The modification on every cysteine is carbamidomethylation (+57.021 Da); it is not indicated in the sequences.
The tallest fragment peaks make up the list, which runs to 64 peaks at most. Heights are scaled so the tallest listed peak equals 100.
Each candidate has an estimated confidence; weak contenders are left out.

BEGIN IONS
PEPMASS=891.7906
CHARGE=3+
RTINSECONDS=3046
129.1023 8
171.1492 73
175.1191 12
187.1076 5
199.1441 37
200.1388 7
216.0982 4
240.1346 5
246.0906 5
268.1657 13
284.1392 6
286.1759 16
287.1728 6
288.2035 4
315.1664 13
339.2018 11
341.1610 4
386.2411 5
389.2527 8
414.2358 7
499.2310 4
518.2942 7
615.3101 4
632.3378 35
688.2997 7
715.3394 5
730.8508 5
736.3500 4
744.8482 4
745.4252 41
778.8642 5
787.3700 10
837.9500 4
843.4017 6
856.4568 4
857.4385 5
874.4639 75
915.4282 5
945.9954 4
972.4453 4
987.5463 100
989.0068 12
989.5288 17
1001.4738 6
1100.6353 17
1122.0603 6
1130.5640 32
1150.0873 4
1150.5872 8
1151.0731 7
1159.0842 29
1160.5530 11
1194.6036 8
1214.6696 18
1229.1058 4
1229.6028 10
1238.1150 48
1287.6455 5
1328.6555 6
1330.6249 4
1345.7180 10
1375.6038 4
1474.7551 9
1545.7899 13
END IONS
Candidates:
* VVSAGPWSSEKAEMNILEINETLR, probability 0.99
PTMs: none | Precursor error: +0.7 ppm | Intensity explained: 87% | Bond coverage: 19 of 23 | Residues the ladder does not order: P6-W7, S8-K11
Marked peaks: 171.15: a2 | 175.12: y1 | 187.11: internal VS | 199.14: b2 | 200.14: internal KA | 216.10: internal SAG | 246.09: internal MN | 268.17: b3-H2O | 284.14: internal PW | 286.18: b3 | 288.20: y2 | 315.17: internal VSAG | 339.20: b4-H2O | 341.16: internal GPW | 386.24: a5 | 389.25: y3 | 414.24: b5 | 518.29: y4 | 615.31: y5-NH3 | 632.34: y5 | 715.34: internal PWSSEK | 745.43: y6 | 778.86: b15-NH3++ | 787.37: b15++ | 856.46: y7-H2O | 857.44: y7-NH3 | 874.46: y7 | 987.55: y8 | 989.01: y17++ | 1100.64: y9 | 1122.06: y19-NH3++ | 1130.56: y19++ | 1150.09: y20-H2O++ | 1150.59: y20-H2O++ isotope | 1159.08: y20++ | 1194.60: y21++ | 1214.67: y10 | 1229.11: y22-H2O++ | 1229.60: y22-NH3++ | 1238.12: y22++ | 1287.65: y23++ | 1328.66: b13 | 1345.72: y11 | 1474.76: y12 | 1545.79: y13

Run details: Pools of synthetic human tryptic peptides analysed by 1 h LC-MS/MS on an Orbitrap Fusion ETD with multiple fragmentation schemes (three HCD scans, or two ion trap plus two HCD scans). Conditions of this sample: run type: standard. Precursors were fragmented using HCD. The sample consists of synthetic peptides.